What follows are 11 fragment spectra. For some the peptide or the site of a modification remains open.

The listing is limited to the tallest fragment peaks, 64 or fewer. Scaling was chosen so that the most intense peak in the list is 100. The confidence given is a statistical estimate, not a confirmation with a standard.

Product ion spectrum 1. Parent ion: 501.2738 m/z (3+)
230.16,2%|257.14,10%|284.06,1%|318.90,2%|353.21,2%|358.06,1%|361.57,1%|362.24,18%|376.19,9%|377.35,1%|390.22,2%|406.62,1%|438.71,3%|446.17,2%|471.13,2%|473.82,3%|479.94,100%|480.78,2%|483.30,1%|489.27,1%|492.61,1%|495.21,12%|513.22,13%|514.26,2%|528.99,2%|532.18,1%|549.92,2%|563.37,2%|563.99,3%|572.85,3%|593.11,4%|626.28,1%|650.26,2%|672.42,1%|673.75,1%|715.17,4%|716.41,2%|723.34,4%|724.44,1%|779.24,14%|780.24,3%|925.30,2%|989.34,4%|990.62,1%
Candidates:
1. [+229.1629]-SEM[+15.9949]GEPIHK[+229.1629] - 99%
Elemental formula: C59[13C]8H110N14[15N]2O20S
Precursor error: -1.1 ppm
Share of listed intensity explained: 36%
Protein match: Fatty acid synthase subunit beta (FAS1, P07149)
What each peak is: 257.14 (y2^2), 362.24 (y4^2), 376.19 (y1), 377.35 (y1 M+1), 438.71 (b6^2), 446.17 (b2), 513.22 (y2), 514.26 (y2 M+1), 528.99 (y7^2), 650.26 (b4), 723.34 (y4), 724.44 (y4 M+1), 779.24 (b5), 780.24 (b5 M+1), 989.34 (b7)

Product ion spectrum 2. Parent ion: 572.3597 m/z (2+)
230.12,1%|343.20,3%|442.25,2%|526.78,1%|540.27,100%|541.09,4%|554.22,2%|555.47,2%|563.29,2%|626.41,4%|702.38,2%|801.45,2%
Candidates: unidentified

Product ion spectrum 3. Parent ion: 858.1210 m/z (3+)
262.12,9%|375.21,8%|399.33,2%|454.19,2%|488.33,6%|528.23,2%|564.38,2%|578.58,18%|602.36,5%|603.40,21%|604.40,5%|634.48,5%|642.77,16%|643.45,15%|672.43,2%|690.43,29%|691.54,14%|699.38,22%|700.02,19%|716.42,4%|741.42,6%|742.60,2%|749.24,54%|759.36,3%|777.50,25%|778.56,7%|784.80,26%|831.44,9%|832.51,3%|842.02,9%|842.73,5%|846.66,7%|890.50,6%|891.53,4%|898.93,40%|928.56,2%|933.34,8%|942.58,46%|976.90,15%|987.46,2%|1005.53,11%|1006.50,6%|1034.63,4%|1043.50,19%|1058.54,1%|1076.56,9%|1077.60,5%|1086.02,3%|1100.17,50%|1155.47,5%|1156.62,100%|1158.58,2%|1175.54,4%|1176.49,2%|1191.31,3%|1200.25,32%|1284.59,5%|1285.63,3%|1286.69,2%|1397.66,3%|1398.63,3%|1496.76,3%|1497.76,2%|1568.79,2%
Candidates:
1. [+229.1629]-C[+57.0215]LVNDPNIEIVADLSSDILSR - 99%
Elemental formula: C107[13C]4H187N28[15N]O38S
Precursor error: -0.2 ppm
Share of listed intensity explained: 56%
Protein match: Phosphoserine aminotransferase (SER1, P33330)
What each peak is: 262.12 (y2), 375.21 (y3), 488.33 (y4), 578.58 (b8^2), 602.36 (b3), 603.40 (y5), 604.40 (y5 M+1), 642.77 (b9^2), 672.43 (y6-18), 690.43 (y6), 691.54 (y6 M+1), 699.38 (b10^2 or b4-17), 716.42 (b4), 749.24 (b11^2), 759.36 (y7-18), 777.50 (y7), 778.56 (y7 M+1), 784.80 (b12^2), 831.44 (b5), 832.51 (b5 M+1), 842.02 (b13^2), 890.50 (y8), 891.53 (y8 M+1), 898.93 (b14^2), 928.56 (b6), 1005.53 (y9), 1006.50 (y9 M+1), 1043.50 (b17^2), 1076.56 (y10), 1077.60 (y10 M+1), 1155.47 (b8), 1158.58 (y11-17), 1175.54 (y11), 1176.49 (y11 M+1), 1284.59 (b9), 1285.63 (b9 M+1), 1397.66 (b10), 1398.63 (b10 M+1), 1496.76 (b11), 1497.76 (b11 M+1)

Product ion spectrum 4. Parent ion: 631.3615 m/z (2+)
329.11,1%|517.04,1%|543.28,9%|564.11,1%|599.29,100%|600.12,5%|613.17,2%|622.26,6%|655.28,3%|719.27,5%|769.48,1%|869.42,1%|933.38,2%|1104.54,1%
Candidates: none found

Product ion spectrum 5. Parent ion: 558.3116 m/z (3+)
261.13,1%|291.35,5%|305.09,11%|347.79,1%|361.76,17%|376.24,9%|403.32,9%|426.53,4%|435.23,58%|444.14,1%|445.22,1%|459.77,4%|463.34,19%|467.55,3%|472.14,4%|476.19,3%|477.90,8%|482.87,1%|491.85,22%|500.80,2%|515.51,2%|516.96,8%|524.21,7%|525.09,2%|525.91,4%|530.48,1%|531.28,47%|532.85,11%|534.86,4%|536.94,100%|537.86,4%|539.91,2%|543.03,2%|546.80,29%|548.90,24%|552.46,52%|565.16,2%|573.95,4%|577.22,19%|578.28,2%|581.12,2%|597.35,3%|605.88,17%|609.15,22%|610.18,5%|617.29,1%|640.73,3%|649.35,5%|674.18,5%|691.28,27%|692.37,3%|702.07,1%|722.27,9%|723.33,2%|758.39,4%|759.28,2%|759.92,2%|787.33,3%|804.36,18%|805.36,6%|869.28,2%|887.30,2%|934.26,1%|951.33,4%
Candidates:
1. [+229.1629]-ANGHLM[+15.9949]LNNSK[+229.1629] - 99%
Elemental formula: C65[13C]8H123N19[15N]2O21S
Precursor error: -0.1 ppm
Share of listed intensity explained: 56%
Protein match: Leucine--tRNA ligase, cytoplasmic (CDC60, P26637)
What each peak is: 305.09 (b4^2), 361.76 (b5^2), 376.24 (y1), 435.23 (b6^2), 463.34 (y2), 472.14 (b3), 476.19 (y6^2), 491.85 (b7^2), 532.85 (y7^2), 548.90 (b8^2), 552.46 (p-18^3), 577.22 (y3), 578.28 (y3 M+1), 605.88 (b9^2), 609.15 (b4), 610.18 (b4 M+1), 649.35 (b10^2), 691.28 (y4), 692.37 (y4 M+1), 722.27 (b5), 723.33 (b5 M+1), 787.33 (y5-17), 804.36 (y5), 805.36 (y5 M+1), 951.33 (y6)

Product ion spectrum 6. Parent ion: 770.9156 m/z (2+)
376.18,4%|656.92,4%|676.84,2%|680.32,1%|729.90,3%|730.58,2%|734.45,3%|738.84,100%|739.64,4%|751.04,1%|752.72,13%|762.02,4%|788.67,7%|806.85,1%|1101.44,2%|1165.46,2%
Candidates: none found

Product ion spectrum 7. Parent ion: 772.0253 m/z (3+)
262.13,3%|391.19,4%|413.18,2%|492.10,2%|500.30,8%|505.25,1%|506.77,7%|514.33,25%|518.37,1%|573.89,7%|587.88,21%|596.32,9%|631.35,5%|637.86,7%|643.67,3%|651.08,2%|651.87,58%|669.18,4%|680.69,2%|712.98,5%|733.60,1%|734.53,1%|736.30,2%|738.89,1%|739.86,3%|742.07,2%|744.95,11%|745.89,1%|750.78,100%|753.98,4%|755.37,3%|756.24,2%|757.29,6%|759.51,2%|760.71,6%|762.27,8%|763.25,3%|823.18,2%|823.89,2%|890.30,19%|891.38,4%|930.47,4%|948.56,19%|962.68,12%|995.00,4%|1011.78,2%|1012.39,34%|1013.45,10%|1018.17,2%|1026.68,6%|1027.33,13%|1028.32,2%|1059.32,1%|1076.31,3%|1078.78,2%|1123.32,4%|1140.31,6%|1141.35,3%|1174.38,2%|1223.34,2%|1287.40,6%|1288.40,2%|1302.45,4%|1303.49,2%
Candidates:
1. [+229.1629]-QC[+57.0215]IMQHFQPM[+15.9949]VYDESR - 99%
Elemental formula: C96[13C]4H153N26[15N]O30S3
Precursor error: -0.1 ppm
Share of listed intensity explained: 53%
Protein match: Partitioning protein REP1 (REP1, P03871)
What each peak is: 262.13 (y2), 391.19 (y3), 506.77 (y8^2), 514.33 (b6^2), 587.88 (b7^2), 631.35 (b3), 651.08 (y5-18), 651.87 (b8^2), 669.18 (y5), 712.98 (y11^2), 762.27 (b4), 763.25 (b4 M+1), 823.18 (b11^2), 890.30 (b5), 891.38 (b5 M+1), 962.68 (b13^2), 1012.39 (y8), 1013.45 (y8 M+1), 1027.33 (b6), 1028.32 (b6 M+1), 1123.32 (y9-17), 1140.31 (y9), 1141.35 (y9 M+1), 1174.38 (b7), 1287.40 (y10), 1288.40 (y10 M+1), 1302.45 (b8), 1303.49 (b8 M+1)

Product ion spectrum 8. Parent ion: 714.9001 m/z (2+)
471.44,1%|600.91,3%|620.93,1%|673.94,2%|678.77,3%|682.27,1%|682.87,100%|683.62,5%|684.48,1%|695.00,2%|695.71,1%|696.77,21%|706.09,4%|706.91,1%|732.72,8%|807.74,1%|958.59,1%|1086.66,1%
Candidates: unidentified

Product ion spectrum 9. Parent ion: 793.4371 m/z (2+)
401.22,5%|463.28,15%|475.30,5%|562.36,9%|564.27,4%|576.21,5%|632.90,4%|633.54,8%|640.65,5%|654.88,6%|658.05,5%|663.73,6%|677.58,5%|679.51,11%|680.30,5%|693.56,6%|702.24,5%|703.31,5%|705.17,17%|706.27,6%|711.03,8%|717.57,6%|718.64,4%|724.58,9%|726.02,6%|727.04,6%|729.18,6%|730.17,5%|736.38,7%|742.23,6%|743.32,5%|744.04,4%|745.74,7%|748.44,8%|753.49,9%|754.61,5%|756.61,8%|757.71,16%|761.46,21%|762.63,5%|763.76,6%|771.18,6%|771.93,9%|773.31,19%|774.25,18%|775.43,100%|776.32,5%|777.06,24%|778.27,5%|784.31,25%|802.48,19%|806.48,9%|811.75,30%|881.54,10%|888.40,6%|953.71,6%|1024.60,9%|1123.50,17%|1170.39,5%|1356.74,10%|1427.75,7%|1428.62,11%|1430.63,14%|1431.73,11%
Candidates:
1. [+229.1629]-SVC[+57.0215]ETFAVSK[+229.1629] - 99%
Elemental formula: C64[13C]8H118N14[15N]2O21S
Precursor error: +0.6 ppm
Share of listed intensity explained: 16%
Protein match: Elongator complex protein 3 (ELP3, Q02908)
What each peak is: 463.28 (y2), 562.36 (y3), 576.21 (b3), 633.54 (y4), 784.31 (p-18^2), 806.48 (b5), 881.54 (y6), 1024.60 (b7), 1123.50 (b8)

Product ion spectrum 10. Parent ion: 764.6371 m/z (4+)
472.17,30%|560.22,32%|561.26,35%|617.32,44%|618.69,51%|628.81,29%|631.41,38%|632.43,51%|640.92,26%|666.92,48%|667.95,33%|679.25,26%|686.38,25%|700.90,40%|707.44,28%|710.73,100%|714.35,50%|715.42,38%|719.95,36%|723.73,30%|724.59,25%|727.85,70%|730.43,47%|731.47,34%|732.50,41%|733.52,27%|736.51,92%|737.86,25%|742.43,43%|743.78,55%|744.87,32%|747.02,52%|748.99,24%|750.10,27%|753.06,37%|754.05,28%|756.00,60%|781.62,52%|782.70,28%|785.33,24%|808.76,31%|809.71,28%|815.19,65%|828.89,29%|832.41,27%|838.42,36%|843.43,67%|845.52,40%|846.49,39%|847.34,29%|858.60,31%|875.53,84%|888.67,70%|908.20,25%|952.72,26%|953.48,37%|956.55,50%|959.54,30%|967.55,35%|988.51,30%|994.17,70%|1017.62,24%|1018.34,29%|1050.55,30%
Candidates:
1. [+229.1629]-VMTAQDFEEFSK[+229.1629]DILEELHC[+57.0215]R - 99%
Elemental formula: C128[13C]8H213N31[15N]2O42S2
Precursor error: -0.1 ppm
Share of listed intensity explained: 25%
Protein match: SAGA complex subunit ADA2 (ADA2, Q02336)
What each peak is: 472.17 (y3), 632.43 (b4), 714.35 (y5), 748.99 (b11-18^2), 815.19 (y11^2), 843.43 (y6), 875.53 (b6), 888.67 (y12^2), 908.20 (b19^3), 956.55 (y7), 994.17 (b13^2), 1017.62 (y14^2), 1050.55 (b14^2)

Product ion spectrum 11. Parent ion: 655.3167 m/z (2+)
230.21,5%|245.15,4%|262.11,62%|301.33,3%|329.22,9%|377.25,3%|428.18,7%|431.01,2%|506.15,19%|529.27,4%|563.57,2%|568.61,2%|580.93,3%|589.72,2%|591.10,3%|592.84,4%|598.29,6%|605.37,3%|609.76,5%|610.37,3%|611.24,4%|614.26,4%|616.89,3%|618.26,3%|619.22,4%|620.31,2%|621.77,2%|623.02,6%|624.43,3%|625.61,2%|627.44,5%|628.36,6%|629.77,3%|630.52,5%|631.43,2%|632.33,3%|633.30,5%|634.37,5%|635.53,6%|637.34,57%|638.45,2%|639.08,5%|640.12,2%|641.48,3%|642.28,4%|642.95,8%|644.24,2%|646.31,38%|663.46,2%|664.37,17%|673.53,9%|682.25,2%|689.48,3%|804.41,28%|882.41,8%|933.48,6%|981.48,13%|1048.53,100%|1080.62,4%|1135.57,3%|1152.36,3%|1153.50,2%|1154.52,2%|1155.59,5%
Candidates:
1. [+229.1629]-VVTC[+57.0215]DEDSR - 99%
Elemental formula: C49[13C]4H89N14[15N]O21S
Precursor error: +0.4 ppm
Share of listed intensity explained: 55%
Protein match: rRNA biogenesis protein RRP5 (RRP5, Q05022)
What each peak is: 262.11 (y2), 301.33 (a1), 329.22 (b1), 377.25 (y3), 428.18 (b2), 506.15 (y4), 529.27 (b3), 646.31 (p-18^2), 689.48 (b4), 804.41 (b5), 882.41 (y7), 933.48 (b6), 981.48 (y8), 1048.53 (b7), 1135.57 (b8)

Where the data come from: Sample origin: Saccharomyces cerevisiae. Fragment tolerance: 0.5 m/z.